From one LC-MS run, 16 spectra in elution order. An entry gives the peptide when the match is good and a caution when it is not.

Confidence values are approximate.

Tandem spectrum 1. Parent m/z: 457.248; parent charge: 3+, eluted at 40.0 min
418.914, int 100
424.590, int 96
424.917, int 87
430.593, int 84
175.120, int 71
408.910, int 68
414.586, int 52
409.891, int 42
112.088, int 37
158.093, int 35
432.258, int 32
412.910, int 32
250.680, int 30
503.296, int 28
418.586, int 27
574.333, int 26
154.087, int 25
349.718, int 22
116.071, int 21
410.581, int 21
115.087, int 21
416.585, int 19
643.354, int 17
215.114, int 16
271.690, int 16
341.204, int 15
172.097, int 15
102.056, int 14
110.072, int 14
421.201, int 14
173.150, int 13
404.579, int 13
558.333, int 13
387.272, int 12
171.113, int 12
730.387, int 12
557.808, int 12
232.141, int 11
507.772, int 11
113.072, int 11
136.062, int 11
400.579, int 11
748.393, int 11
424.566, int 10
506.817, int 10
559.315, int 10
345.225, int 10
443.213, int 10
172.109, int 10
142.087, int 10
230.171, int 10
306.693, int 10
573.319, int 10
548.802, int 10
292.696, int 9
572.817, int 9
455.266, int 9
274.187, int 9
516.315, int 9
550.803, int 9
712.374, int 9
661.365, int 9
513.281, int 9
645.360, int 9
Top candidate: [TMT6plex]-RRS[Phospho]SAASLGR
Confidence in the match: about even, 50%
Next best: [TMT6plex]-RRSS[Phospho]AASLGR, about even, 45%
Same sequence; the site is what is uncertain.
Ion assignments (first sequence): 112.088 Imm-R-NH3; 158.093 y1-NH3; 175.120 y1; 215.114 y2-NH3; 230.171 cleaved tag; 232.141 y2; 271.690 b2++; 345.225 y3; 349.718 b4-H3PO4++; 424.590 prec-H3PO4+++; 432.258 y4; 503.296 y5; 574.333 y6; 643.354 y7-H2O; 661.365 y7; 730.387 y8-H3PO4

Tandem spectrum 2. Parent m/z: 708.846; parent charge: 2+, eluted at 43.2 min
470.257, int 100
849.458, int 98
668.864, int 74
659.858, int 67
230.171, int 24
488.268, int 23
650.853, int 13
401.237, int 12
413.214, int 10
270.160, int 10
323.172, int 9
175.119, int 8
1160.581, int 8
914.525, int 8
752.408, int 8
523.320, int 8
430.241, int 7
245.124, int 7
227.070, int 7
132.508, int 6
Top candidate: [TMT6plex]-NGS[Phospho]PPPGAPASR
Confidence in the match: highly likely, 90%
Next best: none
Ion assignments: 175.119 y1; 230.171 cleaved tag; 245.124 y2-NH3; 323.172 internal PPGA; 401.237 b2; 413.214 y4-NH3; 430.241 y4; 470.257 b3-H3PO4; 659.858 prec-H3PO4++; 752.408 y8; 849.458 y9

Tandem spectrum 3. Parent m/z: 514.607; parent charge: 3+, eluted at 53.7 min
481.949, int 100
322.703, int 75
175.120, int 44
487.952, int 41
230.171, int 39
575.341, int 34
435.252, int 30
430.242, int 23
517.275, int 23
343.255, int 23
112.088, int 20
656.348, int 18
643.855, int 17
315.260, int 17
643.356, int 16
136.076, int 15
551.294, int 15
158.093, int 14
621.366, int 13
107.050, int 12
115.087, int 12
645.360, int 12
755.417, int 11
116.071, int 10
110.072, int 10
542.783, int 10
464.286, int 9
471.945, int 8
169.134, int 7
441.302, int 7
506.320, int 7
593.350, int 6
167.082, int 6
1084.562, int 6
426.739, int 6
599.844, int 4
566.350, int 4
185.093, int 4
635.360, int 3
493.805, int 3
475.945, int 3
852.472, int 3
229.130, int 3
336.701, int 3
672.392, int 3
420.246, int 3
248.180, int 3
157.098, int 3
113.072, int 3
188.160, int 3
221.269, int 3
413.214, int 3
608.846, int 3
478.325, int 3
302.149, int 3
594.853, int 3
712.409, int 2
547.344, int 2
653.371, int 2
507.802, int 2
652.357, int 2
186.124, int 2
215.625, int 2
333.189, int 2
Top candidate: [TMT6plex]-IYS[Phospho]PVRSPSAR
Confidence in the match: almost certain, 99%
Next best: none
Ion assignments: 112.088 Imm-R-NH3; 136.076 Imm-Y; 157.098 internal SP-CO; 158.093 y1-NH3; 167.082 internal SP-H2O; 175.120 y1; 185.093 internal SP; 215.625 y4++; 229.130 y2-NH3; 230.171 cleaved tag; 315.260 a1; 333.189 y3; 343.255 b1; 413.214 y4-NH3; 426.739 y8-NH3++; 430.242 y4; 435.252 y8++; 464.286 b6-H3PO4++; 478.325 a2; 481.949 prec-H3PO4+++; 506.320 b2; 507.802 b7-H3PO4++; 517.275 y5; 551.294 y10-H3PO4++; 575.341 b3-H3PO4; 599.844 b9-H3PO4++; 635.360 b10-H3PO4++; 656.348 y6-NH3; 672.392 b4-H3PO4; 755.417 y7-NH3; 852.472 y8-NH3

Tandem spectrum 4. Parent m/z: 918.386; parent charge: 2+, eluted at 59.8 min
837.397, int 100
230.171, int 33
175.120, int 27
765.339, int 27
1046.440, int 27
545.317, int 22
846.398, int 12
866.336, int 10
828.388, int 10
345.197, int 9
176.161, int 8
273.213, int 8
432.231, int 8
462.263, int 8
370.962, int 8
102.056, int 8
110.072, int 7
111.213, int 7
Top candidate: [TMT6plex]-DSLM[Oxidation]PS[Phospho]DEASESSR
Confidence in the match: more likely than not, 80%
Next best: none
Ion assignments: 102.056 Imm-E; 175.120 y1; 230.171 cleaved tag; 345.197 b1; 432.231 b2; 545.317 b3; 765.339 y7; 1046.440 y10-H3PO4

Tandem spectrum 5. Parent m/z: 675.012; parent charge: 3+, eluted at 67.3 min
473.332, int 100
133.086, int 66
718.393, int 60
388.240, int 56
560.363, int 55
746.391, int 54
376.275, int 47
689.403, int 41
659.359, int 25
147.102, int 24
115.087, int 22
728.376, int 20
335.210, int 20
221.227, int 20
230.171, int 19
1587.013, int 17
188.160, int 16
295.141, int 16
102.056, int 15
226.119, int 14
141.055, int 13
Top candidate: [TMT6plex]-GTPSSSPVS[Phospho]PQESPK[TMT6plex]
Confidence in the match: almost certain, 98%
Next best: none
Ion assignments: 102.056 Imm-E; 226.119 internal PQ; 230.171 cleaved tag; 376.275 y1; 388.240 b2; 473.332 y2; 560.363 y3; 659.359 b5; 689.403 y4; 718.393 a6; 728.376 b6-H2O; 746.391 b6

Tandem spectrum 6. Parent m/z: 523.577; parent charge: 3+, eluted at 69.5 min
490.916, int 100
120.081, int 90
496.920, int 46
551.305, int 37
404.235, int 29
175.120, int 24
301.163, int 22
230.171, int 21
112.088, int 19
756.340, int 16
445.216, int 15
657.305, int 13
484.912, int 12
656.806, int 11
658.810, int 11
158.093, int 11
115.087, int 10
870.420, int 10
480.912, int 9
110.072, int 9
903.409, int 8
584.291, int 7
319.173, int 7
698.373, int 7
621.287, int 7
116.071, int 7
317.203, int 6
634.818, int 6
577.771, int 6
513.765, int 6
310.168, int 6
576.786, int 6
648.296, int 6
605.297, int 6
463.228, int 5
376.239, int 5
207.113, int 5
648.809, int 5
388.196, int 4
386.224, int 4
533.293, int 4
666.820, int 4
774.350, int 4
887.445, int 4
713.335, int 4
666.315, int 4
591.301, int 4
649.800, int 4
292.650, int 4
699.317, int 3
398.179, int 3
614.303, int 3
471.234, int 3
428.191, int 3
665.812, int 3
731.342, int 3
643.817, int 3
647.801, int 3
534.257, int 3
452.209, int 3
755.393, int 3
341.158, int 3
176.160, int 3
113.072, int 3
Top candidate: [TMT6plex]-SSFFGDRGS[Phospho]GSR
Confidence in the match: highly likely, 95%
Next best: none
Ion assignments: 112.088 Imm-R-NH3; 120.081 Imm-F; 158.093 y1-NH3; 175.120 y1; 230.171 cleaved tag; 301.163 y3-H2O; 317.203 b1; 319.173 y3; 376.239 a2; 386.224 b2-H2O; 388.196 y4-H3PO4; 404.235 b2; 445.216 y5-H3PO4; 490.916 prec-H3PO4+++; 513.765 b7++; 533.293 b3-H2O; 534.257 y10-H3PO4++; 551.305 b3; 576.786 b9-H3PO4++; 577.771 y11-H3PO4++; 605.297 b10-H3PO4++; 648.809 b11-H3PO4++; 698.373 b4; 755.393 b5; 870.420 b6

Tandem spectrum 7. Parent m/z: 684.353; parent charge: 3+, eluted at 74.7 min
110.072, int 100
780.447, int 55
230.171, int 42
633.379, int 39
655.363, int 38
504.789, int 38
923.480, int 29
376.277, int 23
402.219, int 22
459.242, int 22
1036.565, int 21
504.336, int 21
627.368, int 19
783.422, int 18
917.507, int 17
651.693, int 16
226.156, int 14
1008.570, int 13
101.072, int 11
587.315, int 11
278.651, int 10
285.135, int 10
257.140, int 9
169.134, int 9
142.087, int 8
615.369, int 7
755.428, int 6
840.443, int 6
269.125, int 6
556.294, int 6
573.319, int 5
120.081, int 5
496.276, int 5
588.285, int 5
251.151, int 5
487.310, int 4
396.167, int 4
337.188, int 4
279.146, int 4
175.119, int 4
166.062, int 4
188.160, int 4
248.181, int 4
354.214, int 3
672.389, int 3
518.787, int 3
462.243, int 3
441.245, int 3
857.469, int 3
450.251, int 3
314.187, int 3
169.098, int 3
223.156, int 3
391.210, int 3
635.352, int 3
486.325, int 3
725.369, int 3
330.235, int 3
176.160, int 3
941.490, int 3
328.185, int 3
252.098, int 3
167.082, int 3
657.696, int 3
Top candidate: [TMT6plex]-GDGPVQGT[Phospho]IHFEQK[TMT6plex]
Confidence in the match: almost certain, 99%
Next best: none
Ion assignments: 101.072 Imm-Q; 110.072 Imm-H; 120.081 Imm-F; 223.156 internal IH-CO; 230.171 cleaved tag; 251.151 internal IH; 257.140 internal HF-CO; 285.135 internal HF; 376.277 y1; 402.219 b2; 450.251 y5-H2O++; 459.242 b3; 486.325 y2-H2O; 487.310 y2-NH3; 504.336 y2; 556.294 b4; 587.315 b10-H3PO4++; 615.369 y3-H2O; 627.368 a5; 633.379 y3; 651.693 prec-H3PO4+++; 655.363 b5; 725.369 b12-H3PO4++; 755.428 a6; 780.447 y4; 783.422 b6; 840.443 b7; 917.507 y5; 923.480 b8-H3PO4; 1036.565 b9-H3PO4

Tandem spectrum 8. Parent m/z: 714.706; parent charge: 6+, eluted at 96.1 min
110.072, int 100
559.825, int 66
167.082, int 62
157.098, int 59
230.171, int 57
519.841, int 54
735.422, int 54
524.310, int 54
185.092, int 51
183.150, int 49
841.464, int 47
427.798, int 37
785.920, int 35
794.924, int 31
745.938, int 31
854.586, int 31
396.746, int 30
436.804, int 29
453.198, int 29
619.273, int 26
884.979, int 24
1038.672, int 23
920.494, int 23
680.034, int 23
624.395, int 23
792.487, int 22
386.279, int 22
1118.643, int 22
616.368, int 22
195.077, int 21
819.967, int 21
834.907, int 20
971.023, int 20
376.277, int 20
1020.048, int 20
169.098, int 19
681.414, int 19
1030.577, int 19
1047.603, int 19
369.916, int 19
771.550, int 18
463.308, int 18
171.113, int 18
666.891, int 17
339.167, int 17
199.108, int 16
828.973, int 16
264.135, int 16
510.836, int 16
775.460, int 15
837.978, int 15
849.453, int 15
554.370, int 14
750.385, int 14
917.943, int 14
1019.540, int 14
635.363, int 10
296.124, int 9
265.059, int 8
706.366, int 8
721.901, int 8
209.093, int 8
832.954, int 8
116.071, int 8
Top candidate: [TMT6plex]-IAK[TMT6plex]T[Phospho]PSPPEEPSPLPS[Phospho]PTASPNHTLAPASPAPVRPR
Confidence in the match: less likely, 25%
Next best: [TMT6plex]-IAK[TMT6plex]T[Phospho]PSPPEEPSPLPSPTAS[Phospho]PNHTLAPASPAPVRPR, less likely, 25%; [TMT6plex]-IAK[TMT6plex]TPS[Phospho]PPEEPSPLPS[Phospho]PTASPNHTLAPASPAPVRPR, less likely, 10%; [TMT6plex]-IAK[TMT6plex]TPS[Phospho]PPEEPSPLPSPTAS[Phospho]PNHTLAPASPAPVRPR, less likely, 10%
Same sequence; the site is what is uncertain.
Ion assignments (first sequence): 110.072 Imm-H; 157.098 internal PS-CO; 167.082 internal PS-H2O; 169.098 internal AP; 171.113 internal PT-CO; 185.092 internal PS; 199.108 internal PT; 230.171 cleaved tag; 265.059 internal PS[Phospho]; 386.279 b3++; 396.746 y7++; 427.798 b4-H3PO4++; 453.198 internal PPEE; 519.841 b6-H3PO4++; 524.310 y10++; 559.825 y11++; 616.368 y12++; 624.395 y5; 666.891 y13++; 681.414 b9-H3PO4++; 735.422 y14++; 745.938 b10-H3PO4++; 771.550 b3; 775.460 y7-NH3; 785.920 b10-H2O++; 792.487 y7; 794.924 b10++; 837.978 b12-H3PO4++; 854.586 b4-H3PO4; 1030.577 y10-NH3; 1038.672 b6-H3PO4; 1047.603 y10; 1118.643 y11

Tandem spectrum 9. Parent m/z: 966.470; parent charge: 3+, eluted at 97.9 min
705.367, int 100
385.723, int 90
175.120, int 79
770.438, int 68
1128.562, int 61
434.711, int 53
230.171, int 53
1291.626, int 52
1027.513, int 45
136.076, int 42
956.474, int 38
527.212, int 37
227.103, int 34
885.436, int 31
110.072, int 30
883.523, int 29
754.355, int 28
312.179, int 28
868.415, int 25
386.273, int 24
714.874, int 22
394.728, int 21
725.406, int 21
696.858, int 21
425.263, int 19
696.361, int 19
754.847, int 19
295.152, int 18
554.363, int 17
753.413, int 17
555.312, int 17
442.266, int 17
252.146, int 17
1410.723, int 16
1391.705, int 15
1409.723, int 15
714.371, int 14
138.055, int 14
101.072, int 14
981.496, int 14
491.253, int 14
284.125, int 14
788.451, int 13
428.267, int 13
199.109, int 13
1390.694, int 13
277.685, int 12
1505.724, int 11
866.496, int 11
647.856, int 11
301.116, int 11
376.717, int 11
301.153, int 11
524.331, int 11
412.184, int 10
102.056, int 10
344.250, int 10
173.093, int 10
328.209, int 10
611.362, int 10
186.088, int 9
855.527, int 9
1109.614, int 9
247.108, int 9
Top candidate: [TMT6plex]-RVS[Phospho]TDLPEGQDVYTAAC[Carbamidomethyl]NSVIHR
Confidence in the match: highly likely, 95%
Next best: none
Ion assignments: 101.072 Imm-Q; 102.056 Imm-E; 110.072 Imm-H; 136.076 Imm-Y; 173.093 internal TA; 175.120 y1; 186.088 internal GQ; 199.109 internal PE-CO; 227.103 internal PE; 230.171 cleaved tag; 277.685 b3-H3PO4++; 284.125 internal PEG; 295.152 y2-NH3; 301.116 internal GQD; 301.153 internal NSV; 312.179 y2; 328.209 b4-H3PO4++; 385.723 b5-H3PO4++; 386.273 b1; 412.184 internal PEGQ; 425.263 y3; 434.711 b5++; 442.266 b6-H3PO4++; 491.253 b6++; 524.331 y4; 527.212 internal PEGQD; 554.363 b3-H3PO4; 555.312 b8-H3PO4++; 611.362 y5; 647.856 b10-H3PO4++; 705.367 b11-H3PO4++; 725.406 y6; 754.355 b11++; 770.438 b5-H3PO4; 868.415 b5; 883.523 b6-H3PO4; 885.436 y7; 956.474 y8; 981.496 b6; 1027.513 y9; 1109.614 b8-H3PO4; 1128.562 y10; 1291.626 y11; 1390.694 y12; 1391.705 y12 M+1; 1409.723 b11-H3PO4; 1410.723 b11-H3PO4 M+1; 1505.724 y13

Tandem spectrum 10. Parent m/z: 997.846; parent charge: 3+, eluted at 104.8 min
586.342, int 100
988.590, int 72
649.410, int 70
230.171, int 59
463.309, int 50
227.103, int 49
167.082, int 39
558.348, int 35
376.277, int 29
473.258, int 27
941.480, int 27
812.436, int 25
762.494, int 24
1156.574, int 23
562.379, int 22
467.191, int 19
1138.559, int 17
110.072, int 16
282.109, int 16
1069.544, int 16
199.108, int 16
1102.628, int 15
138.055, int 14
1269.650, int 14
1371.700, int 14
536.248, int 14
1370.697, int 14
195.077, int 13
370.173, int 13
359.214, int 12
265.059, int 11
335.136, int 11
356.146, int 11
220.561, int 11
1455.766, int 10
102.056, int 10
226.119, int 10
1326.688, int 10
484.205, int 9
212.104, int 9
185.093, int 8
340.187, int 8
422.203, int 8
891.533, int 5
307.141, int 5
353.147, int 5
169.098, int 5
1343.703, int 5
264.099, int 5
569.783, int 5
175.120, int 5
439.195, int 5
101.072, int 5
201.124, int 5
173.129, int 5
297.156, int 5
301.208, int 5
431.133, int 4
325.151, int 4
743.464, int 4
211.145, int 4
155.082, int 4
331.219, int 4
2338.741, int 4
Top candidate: [TMT6plex]-EGGLPEEQSLTPS[Phospho]PSANPEISVSK[TMT6plex]
Confidence in the match: more likely than not, 75%
Next best: [TMT6plex]-EGGLPEEQSLTPSPS[Phospho]ANPEISVSK[TMT6plex], less likely, 20%
Same sequence; the site is what is uncertain.
Ion assignments (first sequence): 101.072 Imm-Q; 102.056 Imm-E; 167.082 internal PS-H2O; 173.129 internal SL-CO; 185.093 internal PS; 199.108 internal TP; 201.124 internal SL; 211.145 internal LP; 212.104 internal NP; 227.103 internal PE; 230.171 cleaved tag; 265.059 internal PS[Phospho]; 331.219 a1; 340.187 internal LPE; 356.146 internal PEE; 359.214 b1; 370.173 internal PSAN; 376.277 y1; 463.309 y2; 473.258 b3; 484.205 internal PEEQ; 558.348 a4; 562.379 y3; 586.342 b4; 649.410 y4; 762.494 y5; 812.436 b6; 891.533 y6; 941.480 b7; 988.590 y7; 1069.544 b8; 1102.628 y8; 1138.559 b9-H2O; 1156.574 b9; 1269.650 b10; 1370.697 b11; 1371.700 b11 M+1

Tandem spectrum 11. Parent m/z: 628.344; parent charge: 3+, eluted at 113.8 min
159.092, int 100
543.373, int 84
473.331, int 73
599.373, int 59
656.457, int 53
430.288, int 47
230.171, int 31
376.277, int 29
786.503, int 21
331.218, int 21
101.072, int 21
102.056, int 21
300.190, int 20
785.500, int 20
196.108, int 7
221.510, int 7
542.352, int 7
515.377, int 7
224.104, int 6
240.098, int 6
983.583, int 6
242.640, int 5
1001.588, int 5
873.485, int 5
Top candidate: [TMT6plex]-TVIIEQSWGS[Phospho]PK[TMT6plex]
Confidence in the match: almost certain, 99%
Next best: none
Ion assignments: 101.072 Imm-Q; 102.056 Imm-E; 159.092 Imm-W; 230.171 cleaved tag; 300.190 y4-H3PO4++; 331.218 b1; 376.277 y1; 430.288 b2; 473.331 y2; 515.377 a3; 542.352 y3-H3PO4; 543.373 b3; 599.373 y4-H3PO4; 656.457 b4; 785.500 b5

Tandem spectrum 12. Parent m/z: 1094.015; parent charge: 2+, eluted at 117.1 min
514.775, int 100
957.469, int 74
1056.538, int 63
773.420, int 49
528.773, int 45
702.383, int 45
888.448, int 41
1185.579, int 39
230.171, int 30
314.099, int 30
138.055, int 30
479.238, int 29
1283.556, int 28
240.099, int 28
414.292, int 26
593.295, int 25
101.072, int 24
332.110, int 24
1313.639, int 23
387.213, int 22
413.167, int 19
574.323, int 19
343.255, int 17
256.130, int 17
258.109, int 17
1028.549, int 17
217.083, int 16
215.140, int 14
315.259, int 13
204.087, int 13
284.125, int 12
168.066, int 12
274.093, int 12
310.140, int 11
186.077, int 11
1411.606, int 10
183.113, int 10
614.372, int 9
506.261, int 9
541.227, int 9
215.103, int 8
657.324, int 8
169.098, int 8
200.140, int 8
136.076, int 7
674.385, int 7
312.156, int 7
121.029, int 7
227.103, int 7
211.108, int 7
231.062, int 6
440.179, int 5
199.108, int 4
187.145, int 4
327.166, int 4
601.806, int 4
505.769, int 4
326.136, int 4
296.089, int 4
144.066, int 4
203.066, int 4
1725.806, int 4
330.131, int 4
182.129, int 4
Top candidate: [TMT6plex]-LAC[Carbamidomethyl]QADS[Phospho]VEQVDDTILT
Confidence in the match: almost certain, 99%
Next best: none
Ion assignments: 101.072 Imm-Q; 215.140 y2-H2O; 230.171 cleaved tag; 314.099 internal DDT-H2O; 315.259 a1; 330.131 internal VDD; 332.110 internal DDT; 343.255 b1; 414.292 b2; 574.323 b3; 674.385 a4; 702.383 b4; 773.420 b5; 888.448 b6; 957.469 b7-H3PO4; 1056.538 b8-H3PO4; 1185.579 b9-H3PO4; 1283.556 b9; 1313.639 b10-H3PO4; 1411.606 b10

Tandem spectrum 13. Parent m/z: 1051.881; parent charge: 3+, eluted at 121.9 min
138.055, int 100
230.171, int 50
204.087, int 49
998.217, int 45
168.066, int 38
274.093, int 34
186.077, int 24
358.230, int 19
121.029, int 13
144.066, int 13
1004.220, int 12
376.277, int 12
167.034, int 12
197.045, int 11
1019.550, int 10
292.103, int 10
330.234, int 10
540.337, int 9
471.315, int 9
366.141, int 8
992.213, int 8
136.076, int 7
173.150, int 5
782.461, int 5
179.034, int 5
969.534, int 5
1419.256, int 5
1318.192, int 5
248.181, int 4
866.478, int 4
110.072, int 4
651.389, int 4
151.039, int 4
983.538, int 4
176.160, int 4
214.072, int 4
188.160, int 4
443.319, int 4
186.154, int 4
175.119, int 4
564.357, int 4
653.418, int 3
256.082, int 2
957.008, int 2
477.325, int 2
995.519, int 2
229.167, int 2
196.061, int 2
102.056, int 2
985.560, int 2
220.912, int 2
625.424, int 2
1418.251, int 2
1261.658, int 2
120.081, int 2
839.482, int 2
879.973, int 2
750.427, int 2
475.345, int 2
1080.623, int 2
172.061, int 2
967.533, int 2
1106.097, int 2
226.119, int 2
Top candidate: [TMT6plex]-QLS[Phospho]LEGAGLAM[Oxidation]EEFK[TMT6plex]ENTSSTK[TMT6plex]
Confidence in the match: almost certain, 99%
Next best: none
Ion assignments: 102.056 Imm-E; 120.081 Imm-F; 230.171 cleaved tag; 330.234 a1; 358.230 b1; 376.277 y1; 443.319 a2; 471.315 b2; 477.325 y2; 540.337 b3-H3PO4; 564.357 y3; 651.389 y4; 653.418 b4-H3PO4; 750.427 y9++; 782.461 b5-H3PO4; 839.482 b6-H3PO4; 866.478 y6; 995.519 y7; 1080.623 b9-H3PO4

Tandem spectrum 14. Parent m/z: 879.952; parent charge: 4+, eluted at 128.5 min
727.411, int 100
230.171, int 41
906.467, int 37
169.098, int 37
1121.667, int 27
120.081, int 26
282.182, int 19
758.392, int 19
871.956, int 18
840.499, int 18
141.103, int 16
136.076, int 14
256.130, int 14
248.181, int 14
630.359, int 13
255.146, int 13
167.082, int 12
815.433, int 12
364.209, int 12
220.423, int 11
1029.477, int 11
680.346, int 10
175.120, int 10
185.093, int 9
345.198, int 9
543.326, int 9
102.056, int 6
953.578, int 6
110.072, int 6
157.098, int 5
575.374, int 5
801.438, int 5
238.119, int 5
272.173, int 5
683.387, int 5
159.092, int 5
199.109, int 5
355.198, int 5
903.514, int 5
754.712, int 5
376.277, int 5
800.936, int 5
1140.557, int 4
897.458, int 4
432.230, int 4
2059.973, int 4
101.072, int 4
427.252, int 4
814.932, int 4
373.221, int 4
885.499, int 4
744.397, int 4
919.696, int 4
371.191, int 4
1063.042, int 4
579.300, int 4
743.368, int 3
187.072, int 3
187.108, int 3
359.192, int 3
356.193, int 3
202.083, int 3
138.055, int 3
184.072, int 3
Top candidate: [TMT6plex]-DSFTFSDEK[TMT6plex]LNS[Phospho]PTNSSPALLPSAVTPR
Confidence in the match: more likely than not, 75%
Next best: [TMT6plex]-DSFTFSDEK[TMT6plex]LNSPTNSS[Phospho]PALLPSAVTPR, less likely, 20%
Same sequence; the site is what is uncertain.
Ion assignments (first sequence): 102.056 Imm-E; 120.081 Imm-F; 141.103 internal PA-CO; 157.098 internal SP-CO; 167.082 internal SP-H2O; 169.098 internal PA; 175.120 y1; 184.072 internal NS-H2O; 185.093 internal SP; 199.109 internal PT; 202.083 internal NS; 230.171 cleaved tag; 238.119 internal SPA-H2O; 255.146 y2-NH3; 256.130 internal SPA; 272.173 y2; 282.182 internal PAL; 345.198 b1; 355.198 internal PSAV; 356.193 y3-NH3; 359.192 internal SAVT; 364.209 y7++; 373.221 y3; 432.230 b2; 543.326 y5; 579.300 b3; 630.359 y6; 680.346 b4; 727.411 y7; 758.392 b9++; 814.932 b10++; 840.499 y8; 871.956 b11++; 897.458 y23+++; 906.467 b12-H3PO4++; 953.578 y9; 1029.477 b7; 1121.667 y11

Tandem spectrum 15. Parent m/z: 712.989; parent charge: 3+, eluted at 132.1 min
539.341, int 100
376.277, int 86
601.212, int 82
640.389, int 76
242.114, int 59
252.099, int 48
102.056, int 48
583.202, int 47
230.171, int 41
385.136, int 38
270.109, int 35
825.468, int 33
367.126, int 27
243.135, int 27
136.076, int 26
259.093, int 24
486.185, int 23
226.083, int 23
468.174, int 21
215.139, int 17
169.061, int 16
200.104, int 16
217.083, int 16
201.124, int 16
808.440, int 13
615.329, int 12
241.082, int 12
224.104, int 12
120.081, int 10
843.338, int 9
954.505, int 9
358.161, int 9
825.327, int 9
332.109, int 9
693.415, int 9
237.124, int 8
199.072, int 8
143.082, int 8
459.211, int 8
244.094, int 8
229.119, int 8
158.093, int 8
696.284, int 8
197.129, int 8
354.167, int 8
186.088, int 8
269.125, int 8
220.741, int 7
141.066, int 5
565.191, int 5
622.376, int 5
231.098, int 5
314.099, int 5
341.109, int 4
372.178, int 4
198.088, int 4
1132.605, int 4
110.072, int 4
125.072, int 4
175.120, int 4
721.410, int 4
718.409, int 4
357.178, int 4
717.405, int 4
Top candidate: [Acetyl]-GS[Phospho]TDTDIEELENATYK[TMT6plex]
Confidence in the match: more likely than not, 75%
Next best: [Acetyl]-GST[Phospho]DTDIEELENATYK[TMT6plex], less likely, 15%
Same sequence; the site is what is uncertain.
Ion assignments (first sequence): 102.056 Imm-E; 136.076 Imm-Y; 158.093 internal NA-CO; 169.061 b2-H3PO4; 186.088 internal NA; 199.072 internal TD-H2O; 201.124 internal DI-CO; 215.139 internal IE-CO; 217.083 internal TD; 226.083 internal EN-H2O; 229.119 internal DI; 230.171 cleaved tag; 231.098 internal EE-CO; 241.082 internal EE-H2O; 243.135 internal IE; 244.094 internal EN; 259.093 internal EE; 270.109 b3-H3PO4; 314.099 internal DTD-H2O; 332.109 internal DTD; 354.167 internal IEE-H2O; 357.178 internal LEN; 358.161 internal DIE; 372.178 internal IEE; 376.277 y1; 385.136 b4-H3PO4; 459.211 internal TDIE; 486.185 b5-H3PO4; 539.341 y2; 601.212 b6-H3PO4; 622.376 y3-H2O; 640.389 y3; 693.415 y4-H2O; 808.440 y5-NH3; 825.468 y5; 843.338 b8-H3PO4; 954.505 y6

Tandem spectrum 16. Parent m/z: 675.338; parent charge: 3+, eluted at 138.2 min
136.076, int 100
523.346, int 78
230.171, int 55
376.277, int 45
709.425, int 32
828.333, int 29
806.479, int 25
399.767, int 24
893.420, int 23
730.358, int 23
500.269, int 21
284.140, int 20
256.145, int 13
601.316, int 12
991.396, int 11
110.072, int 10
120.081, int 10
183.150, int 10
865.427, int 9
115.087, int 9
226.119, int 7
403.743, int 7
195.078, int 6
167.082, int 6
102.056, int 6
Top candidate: [TMT6plex]-SNS[Phospho]TEYLNPWFK[TMT6plex]
Confidence in the match: about even, 60%
Next best: [TMT6plex]-S[Phospho]NSTEYLNPWFK[TMT6plex], less likely, 35%; [TMT6plex]-SNST[Phospho]EYLNPWFK[TMT6plex], less likely, 5%
Same sequence; the site is what is uncertain.
Ion assignments (first sequence): 102.056 Imm-E; 120.081 Imm-F; 136.076 Imm-Y; 230.171 cleaved tag; 256.145 internal PW-CO; 284.140 internal PW; 376.277 y1; 403.743 y4++; 500.269 b3-H3PO4; 523.346 y2; 601.316 b4-H3PO4; 709.425 y3; 730.358 b5-H3PO4; 806.479 y4; 828.333 b5; 893.420 b6-H3PO4; 991.396 b6

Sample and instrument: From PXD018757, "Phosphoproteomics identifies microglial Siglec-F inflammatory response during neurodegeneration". The sample under study is from Mus musculus. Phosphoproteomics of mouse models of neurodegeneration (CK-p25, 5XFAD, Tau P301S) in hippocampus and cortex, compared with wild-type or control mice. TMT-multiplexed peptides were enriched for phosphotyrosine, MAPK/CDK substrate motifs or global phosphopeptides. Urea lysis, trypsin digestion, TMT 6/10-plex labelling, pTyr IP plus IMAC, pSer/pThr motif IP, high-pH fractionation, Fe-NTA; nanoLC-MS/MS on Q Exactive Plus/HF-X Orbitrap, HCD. Sample details: method: TMT labelled, phosphopeptide enrichment, LC-MS/MS. The digestion used trypsin. Ions fragmented via HCD.